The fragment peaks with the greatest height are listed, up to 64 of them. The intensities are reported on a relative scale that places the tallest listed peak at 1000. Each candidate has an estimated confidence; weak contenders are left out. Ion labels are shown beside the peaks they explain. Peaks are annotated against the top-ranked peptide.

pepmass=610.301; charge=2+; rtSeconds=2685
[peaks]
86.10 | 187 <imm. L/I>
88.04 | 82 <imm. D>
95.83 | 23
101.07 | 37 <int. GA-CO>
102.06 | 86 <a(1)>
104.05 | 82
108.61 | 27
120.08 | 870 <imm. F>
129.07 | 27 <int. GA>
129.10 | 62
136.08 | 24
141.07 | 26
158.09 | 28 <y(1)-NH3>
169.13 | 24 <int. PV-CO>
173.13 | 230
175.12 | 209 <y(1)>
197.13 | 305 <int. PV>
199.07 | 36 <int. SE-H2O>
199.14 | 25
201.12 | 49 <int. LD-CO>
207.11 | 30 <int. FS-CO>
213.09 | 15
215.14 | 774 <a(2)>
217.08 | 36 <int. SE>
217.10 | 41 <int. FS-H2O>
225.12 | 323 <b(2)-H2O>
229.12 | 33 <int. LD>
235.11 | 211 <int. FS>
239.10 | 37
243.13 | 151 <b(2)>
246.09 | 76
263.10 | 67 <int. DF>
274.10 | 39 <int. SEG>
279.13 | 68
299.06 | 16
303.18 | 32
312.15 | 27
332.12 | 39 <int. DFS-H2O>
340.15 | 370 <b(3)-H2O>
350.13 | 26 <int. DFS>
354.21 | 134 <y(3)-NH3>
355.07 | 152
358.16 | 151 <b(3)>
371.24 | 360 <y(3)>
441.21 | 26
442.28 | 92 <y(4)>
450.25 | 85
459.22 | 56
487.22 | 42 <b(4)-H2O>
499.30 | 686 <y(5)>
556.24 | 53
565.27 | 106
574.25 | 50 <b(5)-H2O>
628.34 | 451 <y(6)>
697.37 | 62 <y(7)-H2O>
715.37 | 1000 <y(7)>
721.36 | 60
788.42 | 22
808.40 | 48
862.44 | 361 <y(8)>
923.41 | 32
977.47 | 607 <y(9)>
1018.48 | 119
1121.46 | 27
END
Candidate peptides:
  ELDFSEGAPVR | 99%
Modifications: none | Theoretical neutral mass: 1218.5881 Da | Explained intensity: 84% | Bonds covered: 8 of 10 | From protein: Penicillin amidase, Cysteine peptidase, MEROPS family C59 (Pden_0911, A1B0H8) | Order taken from the database: E1-L2, P9-V10
Probably mixed in: MNIDASSSTDSGVDFGAR, charge 3, m/z 610.60; its peaks: 246.09 is b(2); 303.18 is y(3); 450.25 is y(4); 565.27 is y(5); 721.36 is y(7)

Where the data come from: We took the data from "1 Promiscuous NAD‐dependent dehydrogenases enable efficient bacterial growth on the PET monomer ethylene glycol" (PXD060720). Origin (species): Paracoccus denitrificans SD1. Sample details: material: cells. The peptides come from proteins digested with trypsin. These are HCD spectra acquired on Orbitrap Exploris 480.